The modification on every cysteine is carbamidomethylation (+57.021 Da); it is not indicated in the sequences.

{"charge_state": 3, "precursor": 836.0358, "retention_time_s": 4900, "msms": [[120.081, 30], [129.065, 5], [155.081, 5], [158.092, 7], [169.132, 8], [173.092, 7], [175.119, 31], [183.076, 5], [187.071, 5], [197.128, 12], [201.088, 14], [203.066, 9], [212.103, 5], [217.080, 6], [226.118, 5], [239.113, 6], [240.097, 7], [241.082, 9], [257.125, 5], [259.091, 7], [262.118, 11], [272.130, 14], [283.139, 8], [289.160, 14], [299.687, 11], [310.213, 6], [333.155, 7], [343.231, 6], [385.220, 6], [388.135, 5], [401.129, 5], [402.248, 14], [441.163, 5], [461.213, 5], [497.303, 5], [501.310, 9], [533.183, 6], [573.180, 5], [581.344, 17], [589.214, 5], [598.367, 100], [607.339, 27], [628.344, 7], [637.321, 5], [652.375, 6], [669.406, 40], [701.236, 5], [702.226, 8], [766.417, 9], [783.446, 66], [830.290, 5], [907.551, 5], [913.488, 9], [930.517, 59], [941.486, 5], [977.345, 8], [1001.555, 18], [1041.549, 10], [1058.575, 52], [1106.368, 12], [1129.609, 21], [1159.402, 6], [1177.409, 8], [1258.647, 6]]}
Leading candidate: SDSENGEEEEAAEAGAFNAPVINR (prob. 0.99)
Backbone bonds with an ion: 17 of 23
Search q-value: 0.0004
Source protein: cAMP-dependent protein kinase type II-beta regulatory subunit (Prkar2b, P31324)
Position in protein: 83-106
Order not shown by the fragments: S1-D2, S3-N5, G6-E9
Marked peaks:
| m/z | ion |
|---|---|
| 120.081 | Imm-F |
| 129.065 | AG internal |
| 158.092 | y1-NH3 |
| 169.132 | PV-CO internal |
| 173.092 | EA-CO internal |
| 175.119 | y1 |
| 183.076 | EA-H2O internal |
| 187.071 | GE internal |
| 197.128 | PV internal |
| 201.088 | EA internal |
| 203.066 | b2 |
| 217.080 | SE internal |
| 241.082 | EE-H2O internal |
| 259.091 | EE internal |
| 262.118 | FN internal |
| 283.139 | NAP internal |
| 289.160 | y2 |
| 299.687 | y5++ |
| 310.213 | PVI internal |
| 333.155 | AFN internal |
| 385.220 | y3-NH3 |
| 388.135 | EEE internal |
| 401.129 | b4-H2O |
| 402.248 | y3 |
| 501.310 | y4 |
| 533.183 | b5 |
| 573.180 | b6-NH3 |
| 581.344 | y5-NH3 |
| 598.367 | y5 |
| 652.375 | y6-NH3 |
| 669.406 | y6 |
| 701.236 | b7-H2O |
| 702.226 | b7-NH3 |
| 766.417 | y7-NH3 |
| 783.446 | y7 |
| 830.290 | b8-H2O |
| 913.488 | y8-NH3 |
| 930.517 | y8 |
| 977.345 | b9 |
| 1001.555 | y9 |
| 1041.549 | y10-NH3 |
| 1058.575 | y10 |
| 1106.368 | b10 |
| 1129.609 | y11 |
| 1159.402 | b11-H2O |
| 1177.409 | b11 |
| 1258.647 | y12 |

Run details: Source organism: Mus musculus. Sample details: strain: C57BL/6; material: primary cortical neurons (embryonic, 7 days in vitro); medium: neurobasal medium with B27; extract: N-terminal peptide enrichment (TAILS); fraction: fraction 1. The sample was digested using trypsin. For these measurements the instrument was LTQ Orbitrap and fragmentation was done by HCD.